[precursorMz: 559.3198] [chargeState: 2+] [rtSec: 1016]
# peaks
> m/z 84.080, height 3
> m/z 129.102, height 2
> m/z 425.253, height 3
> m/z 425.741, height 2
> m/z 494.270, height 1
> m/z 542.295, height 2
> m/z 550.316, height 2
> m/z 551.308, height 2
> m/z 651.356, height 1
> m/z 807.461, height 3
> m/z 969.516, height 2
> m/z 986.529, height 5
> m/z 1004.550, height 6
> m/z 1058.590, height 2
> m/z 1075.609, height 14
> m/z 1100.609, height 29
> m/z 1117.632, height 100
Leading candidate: GPRRPERHL - fairly confident, 90%
Modified residues: none
Chemical formula: C47H80N20O12
Bonds covered: 3 of 8
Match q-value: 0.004
From protein: Numb-like protein (NUMBL, Q9Y6R0)
Position in protein: 10-18
Protein's organism: Homo sapiens
Measured neutral mass: 1116.625 Da
Order taken from the database: G1-R3, P5-H8
Annotation: y5 = 651.36; y6 +R = 807.46; b8 = 986.53; b8-NH3 = 969.52; prec-H2O^2 = 550.32; prec = 1117.63

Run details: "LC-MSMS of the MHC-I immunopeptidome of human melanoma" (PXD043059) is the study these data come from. Taxonomy: Homo sapiens. Recorded for this sample: extract: MHC class I immunoprecipitated peptides. The workflow contained no protease digestion step. The measurements were made on orbitrap.